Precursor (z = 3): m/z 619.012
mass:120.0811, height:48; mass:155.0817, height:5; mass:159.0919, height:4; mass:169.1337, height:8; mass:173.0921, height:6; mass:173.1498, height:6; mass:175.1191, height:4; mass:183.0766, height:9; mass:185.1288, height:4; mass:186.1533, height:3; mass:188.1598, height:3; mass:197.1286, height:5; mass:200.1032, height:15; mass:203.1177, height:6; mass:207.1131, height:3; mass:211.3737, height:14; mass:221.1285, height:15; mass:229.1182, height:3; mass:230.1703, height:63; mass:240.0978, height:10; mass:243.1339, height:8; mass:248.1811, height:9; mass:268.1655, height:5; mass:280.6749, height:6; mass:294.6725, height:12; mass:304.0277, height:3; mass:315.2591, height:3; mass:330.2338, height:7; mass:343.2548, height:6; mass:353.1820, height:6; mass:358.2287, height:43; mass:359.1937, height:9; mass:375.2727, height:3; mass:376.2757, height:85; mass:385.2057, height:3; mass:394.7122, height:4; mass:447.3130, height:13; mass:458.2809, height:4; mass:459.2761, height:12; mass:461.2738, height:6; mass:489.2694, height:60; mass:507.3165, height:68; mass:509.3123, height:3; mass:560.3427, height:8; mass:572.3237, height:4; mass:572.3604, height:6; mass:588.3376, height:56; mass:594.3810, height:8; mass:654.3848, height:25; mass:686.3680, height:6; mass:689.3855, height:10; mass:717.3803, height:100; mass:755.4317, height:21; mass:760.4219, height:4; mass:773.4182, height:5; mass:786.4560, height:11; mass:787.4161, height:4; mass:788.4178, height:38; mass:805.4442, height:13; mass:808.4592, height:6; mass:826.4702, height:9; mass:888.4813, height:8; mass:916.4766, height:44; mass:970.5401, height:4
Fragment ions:
- 376.2757: y_1
- 507.3165: y_2
- 654.3848: y_3
- 755.4317: y_4
- 826.4702: y_5
- 358.2287: b_1
- 489.2694: b_2
- 588.3376: b_3
- 717.3803: b_4
- 788.4178: b_5
- 916.4766: b_6
- 808.4592: y_5-H2O
- 330.2338: a_1
- 461.2738: a_2
- 560.3427: a_3
- 689.3855: a_4
- 760.4219: a_5
- 888.4813: a_6
- 155.0817: AT-H2O internal
- 173.0921: AT internal
- 185.1288: LA internal
- 200.1032: AQ internal
- 229.1182: VE internal
- 120.0811: immonium F
- 230.1703: tag ion
Ranked matches:
1. [+229.1629]-QMVEAQLATFMK[+229.1629] (very high)
Modifications: a TMT 6/10/11-plex tag on the N-terminus and a TMT 6/10/11-plex tag on K12; Formula: C77[13C]8H141N17[15N]2O22S2; Monoisotopic mass: 1854.0149 Da; Bonds covered: 11 of 11; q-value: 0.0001; Protein: Protein S100-A9 (S100a9, P31725); Observed mass: 1854.014 Da; Residues whose order the peaks leave open: none
Another precursor seems to contribute: [+229.1629]-LDNNTELSFFAK[+229.1629]/3 at m/z 619.68, with y_2 447.3130, b_2 458.2809, b_3 572.3237, y_3 594.3810, b_4 686.3680, b_5 787.4161

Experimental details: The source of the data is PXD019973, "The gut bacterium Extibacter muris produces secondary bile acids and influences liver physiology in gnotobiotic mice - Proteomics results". Organism(s): Mus musculus. Mice were colonized from birth with the minimal microbiota Oligo-MM with or without Extibacter muris and fed a low-fat or high-fat diet for eight weeks. Liver proteomes were measured by TMT-labelled untargeted proteomics to assess the effect of E. muris colonization. The sample: material: liver. Protein digestion was performed with trypsin. What were the spectra measured on? Q Exactive HF.